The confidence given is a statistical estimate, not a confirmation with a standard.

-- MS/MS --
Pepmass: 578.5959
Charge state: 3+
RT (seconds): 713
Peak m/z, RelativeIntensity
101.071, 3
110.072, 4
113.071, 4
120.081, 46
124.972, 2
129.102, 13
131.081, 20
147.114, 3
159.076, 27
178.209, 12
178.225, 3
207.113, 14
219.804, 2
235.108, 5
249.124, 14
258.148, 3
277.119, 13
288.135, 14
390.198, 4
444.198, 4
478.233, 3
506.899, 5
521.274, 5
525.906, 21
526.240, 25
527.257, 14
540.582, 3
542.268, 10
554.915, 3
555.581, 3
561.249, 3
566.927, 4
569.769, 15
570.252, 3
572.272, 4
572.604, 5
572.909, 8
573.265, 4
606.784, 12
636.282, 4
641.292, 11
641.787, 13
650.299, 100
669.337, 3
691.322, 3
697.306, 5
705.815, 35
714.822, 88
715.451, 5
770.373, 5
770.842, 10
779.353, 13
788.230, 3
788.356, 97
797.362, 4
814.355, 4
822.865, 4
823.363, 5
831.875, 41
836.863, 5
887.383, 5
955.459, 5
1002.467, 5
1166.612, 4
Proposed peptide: ASFESEQANKDHNEK
Chance of being right: 0.99
Modified residues: none
Chemical formula: C71H108N22O29
Calculated monoisotopic mass: 1732.7653 Da
Bonds covered: 11 of 14
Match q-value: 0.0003
Precursor neutral mass: 1732.766 Da
Order not shown by the fragments: A8-N9, K10-D11, N13-E14
Peak assignments: 101.071 [immonium Q] | 110.072 [immonium H] | 120.081 [immonium F] | 129.102 [y1-H2O] | 131.081 [a2] | 147.114 [y1] | 159.076 [b2] | 207.113 [int(SF-CO)] | 235.108 [int(SF)] | 249.124 [int(FE-CO)] | 258.148 [y2-H2O] | 277.119 [int(FE)] | 288.135 [b3-H2O] | 390.198 [y3] | 478.233 [y8++] | 525.906 [y13+++] | 526.240 [y13+++ isotope] | 527.257 [y4] | 542.268 [y9++] | 554.915 [y14+++] | 606.784 [y10++] | 641.292 [y11-H2O++] | 641.787 [y11-NH3++] | 650.299 [y11++] | 705.815 [y12-H2O++] | 714.822 [y12++] | 770.373 [y6] | 779.353 [y13-H2O++] | 788.356 [y13++] | 822.865 [y14-H2O++] | 823.363 [y14-NH3++] | 831.875 [y14++] | 955.459 [y8]

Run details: Mass spectrometer Orbitrap Fusion ETD, fragmentation HCD. Source: synthetic peptides.